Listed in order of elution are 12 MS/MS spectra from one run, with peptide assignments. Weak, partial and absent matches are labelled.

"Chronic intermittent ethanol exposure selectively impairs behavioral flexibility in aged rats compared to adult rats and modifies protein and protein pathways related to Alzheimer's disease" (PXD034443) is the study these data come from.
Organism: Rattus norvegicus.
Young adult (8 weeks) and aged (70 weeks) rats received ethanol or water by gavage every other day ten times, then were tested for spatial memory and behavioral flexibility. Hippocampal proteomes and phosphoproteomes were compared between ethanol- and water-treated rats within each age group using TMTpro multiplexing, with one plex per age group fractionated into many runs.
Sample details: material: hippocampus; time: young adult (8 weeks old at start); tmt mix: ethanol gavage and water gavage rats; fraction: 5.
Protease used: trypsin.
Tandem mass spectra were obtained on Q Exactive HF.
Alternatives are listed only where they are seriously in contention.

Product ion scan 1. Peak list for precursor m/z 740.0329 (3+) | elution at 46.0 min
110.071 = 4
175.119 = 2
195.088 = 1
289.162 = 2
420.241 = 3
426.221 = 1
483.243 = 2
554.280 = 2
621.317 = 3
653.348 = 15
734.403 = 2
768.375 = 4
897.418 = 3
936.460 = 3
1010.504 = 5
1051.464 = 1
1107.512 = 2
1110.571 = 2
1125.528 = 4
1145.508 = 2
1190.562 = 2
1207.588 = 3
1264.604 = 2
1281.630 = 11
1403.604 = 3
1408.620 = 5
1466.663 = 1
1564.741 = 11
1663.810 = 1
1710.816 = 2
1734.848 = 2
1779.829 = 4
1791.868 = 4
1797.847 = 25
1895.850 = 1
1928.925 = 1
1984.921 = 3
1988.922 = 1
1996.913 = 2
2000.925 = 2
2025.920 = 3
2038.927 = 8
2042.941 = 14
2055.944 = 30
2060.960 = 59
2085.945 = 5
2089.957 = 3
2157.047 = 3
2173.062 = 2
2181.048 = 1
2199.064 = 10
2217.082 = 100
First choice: [+304.2071]-DSGGISDRDLEDVAGHGGR with an M+1 precursor 0.99
Matched peaks: 175.119: y1 | 289.162: y3 | 426.221: y4 | 483.243: y5 | 554.280: y6 | 653.348: y7 | 768.375: y8 | 897.418: y9 | 1010.504: y10 | 1125.528: y11 | 1281.630: y12 | 1710.816: y17 | 1797.847: y18 | 420.241: b1 | 621.317: b4 | 734.403: b5 | 936.460: b7 | 1207.588: b9 | 1564.741: b12 | 1663.810: b13 | 1734.848: b14 | 1791.868: b15 | 1928.925: b16 | 1107.512: y11-H2O | 1264.604: y12-NH3 | 1466.663: y14-NH3 | 1779.829: y18-H2O | 1190.562: b9-NH3 | 2217.082: precursor | 110.071: immonium H

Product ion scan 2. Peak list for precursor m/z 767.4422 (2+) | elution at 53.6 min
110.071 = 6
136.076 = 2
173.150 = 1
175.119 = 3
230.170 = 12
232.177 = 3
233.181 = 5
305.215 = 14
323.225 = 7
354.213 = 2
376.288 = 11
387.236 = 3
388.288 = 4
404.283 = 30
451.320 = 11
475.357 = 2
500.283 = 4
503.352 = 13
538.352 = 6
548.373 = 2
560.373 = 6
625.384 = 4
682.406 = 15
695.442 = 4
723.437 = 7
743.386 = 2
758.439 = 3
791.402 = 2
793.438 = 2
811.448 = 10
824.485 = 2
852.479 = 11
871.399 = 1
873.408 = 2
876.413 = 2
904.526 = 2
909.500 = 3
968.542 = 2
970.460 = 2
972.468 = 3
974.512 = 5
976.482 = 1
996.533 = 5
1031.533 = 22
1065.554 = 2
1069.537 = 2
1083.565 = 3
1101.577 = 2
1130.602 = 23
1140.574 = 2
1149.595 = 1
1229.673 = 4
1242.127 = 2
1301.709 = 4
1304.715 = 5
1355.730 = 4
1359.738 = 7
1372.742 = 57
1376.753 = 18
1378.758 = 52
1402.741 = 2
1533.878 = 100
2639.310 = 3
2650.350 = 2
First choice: [+304.2071]-VVGYEGSSK[+304.2071] 0.99
Matched peaks: 451.320: y1 | 538.352: y2 | 625.384: y3 | 682.406: y4 | 811.448: y5 | 974.512: y6 | 1031.533: y7 | 1130.602: y8 | 404.283: b1 | 503.352: b2 | 560.373: b3 | 723.437: b4 | 852.479: b5 | 909.500: b6 | 996.533: b7 | 1083.565: b8 | 793.438: y5-H2O | 1065.554: b8-H2O | 376.288: a1 | 475.357: a2 | 695.442: a4 | 824.485: a5 | 968.542: a7 | 758.439: precursor-H2O²⁺ | 1533.878: precursor | 136.076: immonium Y | 305.215: intact tag

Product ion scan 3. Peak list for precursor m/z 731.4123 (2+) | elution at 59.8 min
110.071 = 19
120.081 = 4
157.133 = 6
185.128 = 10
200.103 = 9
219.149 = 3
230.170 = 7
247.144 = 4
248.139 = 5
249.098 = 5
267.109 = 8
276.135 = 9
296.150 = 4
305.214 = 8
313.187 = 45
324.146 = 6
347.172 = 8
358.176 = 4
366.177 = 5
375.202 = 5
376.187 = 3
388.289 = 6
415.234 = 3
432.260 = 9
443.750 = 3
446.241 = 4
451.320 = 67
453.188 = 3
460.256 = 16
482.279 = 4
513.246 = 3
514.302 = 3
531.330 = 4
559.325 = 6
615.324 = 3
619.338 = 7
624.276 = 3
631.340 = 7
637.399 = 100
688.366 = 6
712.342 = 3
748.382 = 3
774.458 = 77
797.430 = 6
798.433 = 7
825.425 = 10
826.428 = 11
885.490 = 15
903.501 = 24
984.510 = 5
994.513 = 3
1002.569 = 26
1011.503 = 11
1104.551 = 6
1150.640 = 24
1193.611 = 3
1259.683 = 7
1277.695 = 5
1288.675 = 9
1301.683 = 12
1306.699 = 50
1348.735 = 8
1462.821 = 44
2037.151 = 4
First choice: LAQFVEHWK[+304.2071] 0.99
Matched peaks: 451.320: y1 | 637.399: y2 | 774.458: y3 | 903.501: y4 | 1002.569: y5 | 1277.695: y7 | 1348.735: y8 | 185.128: b2 | 313.187: b3 | 460.256: b4 | 559.325: b5 | 688.366: b6 | 825.425: b7 | 1011.503: b8 | 885.490: y4-H2O | 1259.683: y7-H2O | 157.133: a2 | 432.260: a4 | 531.330: a5 | 797.430: a7 | 200.103: internal AQ | 219.149: internal FV-CO | 247.144: internal FV | 248.139: internal QF-CO | 249.098: internal EH-H2O | 267.109: internal EH | 276.135: internal QF | 296.150: internal HW-CO | 324.146: internal HW | 347.172: internal AQF | 358.176: internal FVE-H2O | 366.177: internal VEH | 375.202: internal QFV | 376.187: internal FVE | 446.241: internal AQFV | 453.188: internal EHW | 513.246: internal FVEH | 110.071: immonium H | 120.081: immonium F | 305.214: intact tag

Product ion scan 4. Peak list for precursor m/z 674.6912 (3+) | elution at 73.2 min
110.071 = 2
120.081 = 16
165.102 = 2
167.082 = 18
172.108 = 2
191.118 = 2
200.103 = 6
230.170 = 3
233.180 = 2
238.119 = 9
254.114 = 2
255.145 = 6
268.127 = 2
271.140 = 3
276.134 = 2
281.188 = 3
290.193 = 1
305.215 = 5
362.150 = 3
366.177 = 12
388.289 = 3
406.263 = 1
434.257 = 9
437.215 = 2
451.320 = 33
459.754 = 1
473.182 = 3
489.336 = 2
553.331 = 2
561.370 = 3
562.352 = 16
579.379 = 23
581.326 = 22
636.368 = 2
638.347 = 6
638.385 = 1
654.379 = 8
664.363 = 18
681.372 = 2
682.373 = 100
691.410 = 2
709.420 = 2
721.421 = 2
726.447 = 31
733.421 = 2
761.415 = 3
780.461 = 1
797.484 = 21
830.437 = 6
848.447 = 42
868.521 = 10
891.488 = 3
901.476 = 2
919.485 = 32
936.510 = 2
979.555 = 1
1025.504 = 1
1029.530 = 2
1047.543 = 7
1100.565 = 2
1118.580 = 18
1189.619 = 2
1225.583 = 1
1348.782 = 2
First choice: [+304.2071]-EFTP[+15.9949]C[+57.0215]AQAAFQK[+304.2071] 0.60
Matched peaks: 451.320: y1 | 579.379: y2 | 290.193: y2²⁺ | 726.447: y3 | 797.484: y4 | 868.521: y5 | 434.257: b1 | 581.326: b2 | 682.373: b3 | 1225.583: b8 | 561.370: y2-H2O | 562.352: y2-NH3 | 709.420: y3-NH3 | 780.461: y4-NH3 | 979.555: y6-NH3 | 664.363: b3-H2O | 406.263: a1 | 553.331: a2 | 654.379: a3 | 172.108: internal AQ-CO | 200.103: internal AQ | 271.140: internal AQA | 276.134: internal FQ | 473.182: internal P[+15.9949]C[+57.0215]AQ | 120.081: immonium F | 305.215: intact tag

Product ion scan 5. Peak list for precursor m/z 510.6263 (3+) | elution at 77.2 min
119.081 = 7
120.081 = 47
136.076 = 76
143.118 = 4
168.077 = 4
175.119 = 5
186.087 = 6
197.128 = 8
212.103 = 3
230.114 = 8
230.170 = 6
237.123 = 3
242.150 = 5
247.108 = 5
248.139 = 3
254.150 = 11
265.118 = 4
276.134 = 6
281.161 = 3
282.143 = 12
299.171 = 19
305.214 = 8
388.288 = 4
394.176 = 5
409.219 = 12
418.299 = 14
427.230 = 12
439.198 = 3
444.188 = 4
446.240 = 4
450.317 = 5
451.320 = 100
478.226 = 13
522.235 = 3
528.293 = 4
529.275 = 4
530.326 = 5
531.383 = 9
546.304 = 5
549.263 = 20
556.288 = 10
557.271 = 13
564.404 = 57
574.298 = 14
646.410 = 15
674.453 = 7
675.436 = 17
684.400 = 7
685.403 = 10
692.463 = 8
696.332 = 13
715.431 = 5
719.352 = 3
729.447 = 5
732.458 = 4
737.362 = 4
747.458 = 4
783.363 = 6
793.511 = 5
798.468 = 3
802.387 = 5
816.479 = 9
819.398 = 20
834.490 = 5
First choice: QGIQFYTQLK[+304.2071] 0.99
Matched peaks: 451.320: y1 | 564.404: y2 | 692.463: y3 | 793.511: y4 | 186.087: b2 | 299.171: b3 | 427.230: b4 | 574.298: b5 | 737.362: b6 | 674.453: y3-H2O | 675.436: y3-NH3 | 168.077: b2-H2O | 281.161: b3-H2O | 282.143: b3-NH3 | 409.219: b4-H2O | 556.288: b5-H2O | 557.271: b5-NH3 | 719.352: b6-H2O | 546.304: a5 | 212.103: internal TQ-H2O | 230.114: internal TQ | 237.123: internal YT-CO | 242.150: internal IQ | 247.108: internal YT-H2O | 248.139: internal QF-CO | 265.118: internal YT | 276.134: internal QF | 439.198: internal QFY | 446.240: internal GIQF | 120.081: immonium F | 136.076: immonium Y | 305.214: intact tag

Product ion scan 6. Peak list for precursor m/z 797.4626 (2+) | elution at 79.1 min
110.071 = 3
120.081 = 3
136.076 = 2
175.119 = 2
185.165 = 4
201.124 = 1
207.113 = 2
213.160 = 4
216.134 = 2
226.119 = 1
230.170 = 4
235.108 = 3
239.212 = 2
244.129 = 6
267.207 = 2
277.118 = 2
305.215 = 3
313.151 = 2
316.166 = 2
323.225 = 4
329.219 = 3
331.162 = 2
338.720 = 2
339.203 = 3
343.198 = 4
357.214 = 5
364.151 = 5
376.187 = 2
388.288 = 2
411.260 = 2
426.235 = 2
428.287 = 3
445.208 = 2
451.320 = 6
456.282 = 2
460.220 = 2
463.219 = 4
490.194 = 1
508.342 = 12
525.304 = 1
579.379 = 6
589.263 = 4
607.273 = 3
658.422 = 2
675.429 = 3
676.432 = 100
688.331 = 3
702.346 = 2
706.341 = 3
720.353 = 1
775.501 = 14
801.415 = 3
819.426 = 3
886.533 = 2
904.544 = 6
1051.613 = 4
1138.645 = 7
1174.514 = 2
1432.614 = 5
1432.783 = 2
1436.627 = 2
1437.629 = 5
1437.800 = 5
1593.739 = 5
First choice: VLSGVSFEVPAGK[+304.2071] 0.99
Matched peaks: 451.320: y1 | 508.342: y2 | 579.379: y3 | 676.432: y4 | 775.501: y5 | 904.544: y6 | 1051.613: y7 | 1138.645: y8 | 213.160: b2 | 357.214: b4 | 456.282: b5 | 819.426: b8 | 658.422: y4-H2O | 886.533: y6-H2O | 339.203: b4-H2O | 525.304: b6-H2O | 801.415: b8-H2O | 185.165: a2 | 329.219: a4 | 428.287: a5 | 201.124: internal LS | 207.113: internal SF-CO | 226.119: internal PAG | 235.108: internal SF | 244.129: internal SGV | 277.118: internal FE | 331.162: internal SGVS | 364.151: internal SFE | 376.187: internal FEV | 463.219: internal VSFE | 120.081: immonium F | 305.215: intact tag

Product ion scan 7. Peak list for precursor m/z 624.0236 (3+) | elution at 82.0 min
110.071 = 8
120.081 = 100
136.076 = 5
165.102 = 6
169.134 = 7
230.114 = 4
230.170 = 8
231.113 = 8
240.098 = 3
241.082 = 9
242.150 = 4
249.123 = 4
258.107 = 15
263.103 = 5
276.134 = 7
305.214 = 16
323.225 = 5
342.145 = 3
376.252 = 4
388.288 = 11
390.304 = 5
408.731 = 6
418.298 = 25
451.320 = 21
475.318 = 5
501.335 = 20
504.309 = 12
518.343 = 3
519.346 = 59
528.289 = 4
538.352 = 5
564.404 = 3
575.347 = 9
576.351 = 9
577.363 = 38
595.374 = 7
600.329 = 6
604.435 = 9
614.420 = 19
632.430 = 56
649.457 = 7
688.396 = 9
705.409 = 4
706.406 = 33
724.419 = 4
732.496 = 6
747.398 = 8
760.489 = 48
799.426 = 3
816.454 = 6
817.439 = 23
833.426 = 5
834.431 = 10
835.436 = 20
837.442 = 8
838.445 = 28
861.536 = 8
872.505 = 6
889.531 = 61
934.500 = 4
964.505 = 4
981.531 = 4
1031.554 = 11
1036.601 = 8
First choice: [+304.2071]-LTLQEFQE[-18.0106]GSK[+304.2071] 0.70 / [+304.2071]-LTLQEFQEGS[-18.0106]K[+304.2071] 0.10
The fragments leave the site open.
Matched peaks for the first candidate: 451.320: y1 | 538.352: y2 | 595.374: y3 | 706.406: y4 | 981.531: y6 | 418.298: b1 | 519.346: b2 | 632.430: b3 | 760.489: b4 | 889.531: b5 | 1036.601: b6 | 577.363: y3-H2O | 688.396: y4-H2O | 816.454: y5-H2O | 817.439: y5-NH3 | 408.731: y5-H2O²⁺ | 964.505: y6-NH3 | 501.335: b2-H2O | 614.420: b3-H2O | 872.505: b5-NH3 | 390.304: a1 | 604.435: a3 | 732.496: a4 | 861.536: a5 | 230.114: internal QE-CO | 240.098: internal QE[-18.0106] | 242.150: internal LQ | 258.107: internal QE | 276.134: internal FQ | 120.081: immonium F | 305.214: intact tag

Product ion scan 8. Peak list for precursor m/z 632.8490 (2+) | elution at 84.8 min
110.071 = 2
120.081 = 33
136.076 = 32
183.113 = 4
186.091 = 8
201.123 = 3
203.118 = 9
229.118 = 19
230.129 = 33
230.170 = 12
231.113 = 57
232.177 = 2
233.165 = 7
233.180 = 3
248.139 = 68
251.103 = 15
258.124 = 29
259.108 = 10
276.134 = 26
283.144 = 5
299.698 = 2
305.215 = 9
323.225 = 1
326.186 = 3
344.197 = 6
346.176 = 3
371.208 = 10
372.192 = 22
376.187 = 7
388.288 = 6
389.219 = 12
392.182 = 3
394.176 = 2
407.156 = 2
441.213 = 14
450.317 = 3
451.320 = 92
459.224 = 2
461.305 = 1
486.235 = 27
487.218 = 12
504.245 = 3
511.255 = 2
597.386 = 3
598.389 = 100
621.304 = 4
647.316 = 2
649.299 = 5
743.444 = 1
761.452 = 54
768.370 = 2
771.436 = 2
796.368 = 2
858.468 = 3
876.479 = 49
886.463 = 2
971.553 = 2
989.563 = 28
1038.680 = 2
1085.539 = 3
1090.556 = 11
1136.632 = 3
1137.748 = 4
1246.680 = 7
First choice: QFLDYFK[+304.2071] 0.99
Matched peaks: 451.320: y1 | 598.389: y2 | 761.452: y3 | 876.479: y4 | 989.563: y5 | 1136.632: y6 | 276.134: b2 | 389.219: b3 | 504.245: b4 | 743.444: y3-H2O | 858.468: y4-H2O | 971.553: y5-H2O | 258.124: b2-H2O | 259.108: b2-NH3 | 371.208: b3-H2O | 372.192: b3-NH3 | 486.235: b4-H2O | 487.218: b4-NH3 | 649.299: b5-H2O | 796.368: b6-H2O | 248.139: a2 | 201.123: internal LD-CO | 229.118: internal LD | 376.187: internal FLD | 392.182: internal LDY | 120.081: immonium F | 136.076: immonium Y | 305.215: intact tag

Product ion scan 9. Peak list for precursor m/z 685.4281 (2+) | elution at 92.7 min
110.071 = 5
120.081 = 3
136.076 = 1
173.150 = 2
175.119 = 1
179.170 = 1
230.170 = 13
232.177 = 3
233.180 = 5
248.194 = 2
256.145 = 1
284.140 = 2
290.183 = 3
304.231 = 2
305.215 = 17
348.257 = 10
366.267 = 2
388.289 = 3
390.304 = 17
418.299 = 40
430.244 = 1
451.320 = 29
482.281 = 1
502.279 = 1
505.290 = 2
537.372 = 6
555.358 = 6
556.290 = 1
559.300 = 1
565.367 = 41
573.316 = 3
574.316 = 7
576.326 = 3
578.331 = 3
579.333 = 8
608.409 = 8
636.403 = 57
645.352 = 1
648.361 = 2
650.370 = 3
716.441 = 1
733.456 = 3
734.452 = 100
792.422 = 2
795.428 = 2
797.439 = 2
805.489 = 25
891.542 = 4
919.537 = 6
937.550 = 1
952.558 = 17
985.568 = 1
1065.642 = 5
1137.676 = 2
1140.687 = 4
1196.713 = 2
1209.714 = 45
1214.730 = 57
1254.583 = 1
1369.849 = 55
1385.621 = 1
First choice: no peptide assigned

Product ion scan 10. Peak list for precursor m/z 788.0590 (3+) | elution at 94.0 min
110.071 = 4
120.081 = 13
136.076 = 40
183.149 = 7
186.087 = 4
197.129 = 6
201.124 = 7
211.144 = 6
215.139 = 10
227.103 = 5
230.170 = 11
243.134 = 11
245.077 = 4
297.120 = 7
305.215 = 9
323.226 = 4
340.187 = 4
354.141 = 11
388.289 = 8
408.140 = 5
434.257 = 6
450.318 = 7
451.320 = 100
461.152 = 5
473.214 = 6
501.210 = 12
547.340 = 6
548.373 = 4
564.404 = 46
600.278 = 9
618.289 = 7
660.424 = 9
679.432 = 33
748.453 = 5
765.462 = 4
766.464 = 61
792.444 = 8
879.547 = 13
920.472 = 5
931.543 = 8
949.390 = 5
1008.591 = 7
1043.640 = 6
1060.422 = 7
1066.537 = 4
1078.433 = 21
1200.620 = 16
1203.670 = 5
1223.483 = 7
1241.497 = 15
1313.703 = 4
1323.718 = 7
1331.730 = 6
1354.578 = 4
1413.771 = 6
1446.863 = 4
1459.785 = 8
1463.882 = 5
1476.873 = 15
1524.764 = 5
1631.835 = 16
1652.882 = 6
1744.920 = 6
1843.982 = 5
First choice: EGQGFVSEDEYLEISDIK[+304.2071] 0.99
Matched peaks: 451.320: y1 | 564.404: y2 | 679.432: y3 | 766.464: y4 | 879.547: y5 | 1008.591: y6 | 1413.771: y9 | 618.289: b6 | 949.390: b9 | 1078.433: b10 | 1241.497: b11 | 1354.578: b12 | 748.453: y4-H2O | 297.120: b3-H2O | 354.141: b4-H2O | 501.210: b5-H2O | 600.278: b6-H2O | 1060.422: b10-H2O | 1223.483: b11-H2O | 186.087: internal GQ | 201.124: internal IS | 215.139: internal LE-CO | 243.134: internal LE | 245.077: internal ED | 408.140: internal DEY | 461.152: internal SEDE | 120.081: immonium F | 136.076: immonium Y | 305.215: intact tag

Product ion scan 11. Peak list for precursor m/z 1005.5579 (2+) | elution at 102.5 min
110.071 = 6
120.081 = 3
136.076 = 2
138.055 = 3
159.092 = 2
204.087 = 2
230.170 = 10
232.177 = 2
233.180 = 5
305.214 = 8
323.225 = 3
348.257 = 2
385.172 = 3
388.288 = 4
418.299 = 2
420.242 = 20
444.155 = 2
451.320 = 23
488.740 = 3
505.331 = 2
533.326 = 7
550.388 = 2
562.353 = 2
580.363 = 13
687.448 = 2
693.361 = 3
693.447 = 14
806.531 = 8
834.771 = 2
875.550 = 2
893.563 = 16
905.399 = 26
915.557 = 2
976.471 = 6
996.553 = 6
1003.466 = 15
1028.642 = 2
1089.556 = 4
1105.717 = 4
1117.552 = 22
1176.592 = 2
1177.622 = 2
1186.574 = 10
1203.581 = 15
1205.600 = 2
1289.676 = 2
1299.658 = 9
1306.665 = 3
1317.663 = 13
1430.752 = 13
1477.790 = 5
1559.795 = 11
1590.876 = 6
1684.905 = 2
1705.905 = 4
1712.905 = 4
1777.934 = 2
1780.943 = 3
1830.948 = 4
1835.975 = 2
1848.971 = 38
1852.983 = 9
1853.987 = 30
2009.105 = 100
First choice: [+304.2071]-DIC[+57.0215]N[-17.0265]DVLSLLEK[+304.2071] 0.75
Matched peaks: 451.320: y1 | 580.363: y2 | 693.447: y3 | 806.531: y4 | 893.563: y5 | 1105.717: y7 | 1477.790: y10 | 1590.876: y11 | 420.242: b1 | 533.326: b2 | 693.361: b3 | 905.399: b5 | 1117.552: b7 | 1317.663: b9 | 1430.752: b10 | 1559.795: b11 | 562.353: y2-H2O | 875.550: y5-H2O | 1186.574: b8-H2O | 1299.658: b9-H2O | 505.331: a2 | 1089.556: a7 | 1289.676: a9 | 996.553: precursor-H2O²⁺ | 305.214: intact tag

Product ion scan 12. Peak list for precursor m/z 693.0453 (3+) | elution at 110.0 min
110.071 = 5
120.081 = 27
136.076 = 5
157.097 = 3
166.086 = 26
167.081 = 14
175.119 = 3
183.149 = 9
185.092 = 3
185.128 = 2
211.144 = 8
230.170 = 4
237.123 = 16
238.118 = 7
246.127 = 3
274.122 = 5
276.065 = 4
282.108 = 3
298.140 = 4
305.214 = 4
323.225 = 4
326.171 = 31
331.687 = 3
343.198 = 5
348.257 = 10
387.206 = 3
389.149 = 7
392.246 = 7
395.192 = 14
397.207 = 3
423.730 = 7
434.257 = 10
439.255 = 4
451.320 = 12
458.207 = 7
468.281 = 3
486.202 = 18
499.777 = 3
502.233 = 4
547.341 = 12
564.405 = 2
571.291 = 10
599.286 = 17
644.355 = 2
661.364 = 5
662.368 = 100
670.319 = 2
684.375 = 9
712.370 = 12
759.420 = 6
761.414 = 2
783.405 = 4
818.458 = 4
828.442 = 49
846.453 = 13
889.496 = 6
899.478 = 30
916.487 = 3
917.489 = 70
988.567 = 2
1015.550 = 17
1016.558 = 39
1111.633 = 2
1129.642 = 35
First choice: [+304.2071]-ELDPSAVLPLDC[+57.0215]LLAF 0.99
Matched peaks: 166.086: y1 | 237.123: y2 | 434.257: b1 | 547.341: b2 | 662.368: b3 | 759.420: b4 | 846.453: b5 | 917.489: b6 | 1016.558: b7 | 1129.642: b8 | 644.355: b3-H2O | 828.442: b5-H2O | 899.478: b6-H2O | 1111.633: b8-H2O | 818.458: a5 | 889.496: a6 | 988.567: a7 | 157.097: internal PS-CO | 167.081: internal PS-H2O | 183.149: internal LP-CO | 185.092: internal PS | 185.128: internal LA | 211.144: internal LP | 246.127: internal C[+57.0215]L-CO | 274.122: internal C[+57.0215]L | 276.065: internal DC[+57.0215] | 326.171: internal LDP | 387.206: internal C[+57.0215]LL | 389.149: internal LDC[+57.0215] | 439.255: internal LPLD | 468.281: internal PSAVL | 486.202: internal PLDC[+57.0215] | 502.233: internal LDC[+57.0215]L | 599.286: internal PLDC[+57.0215]L | 712.370: internal PLDC[+57.0215]LL | 120.081: immonium F | 305.214: intact tag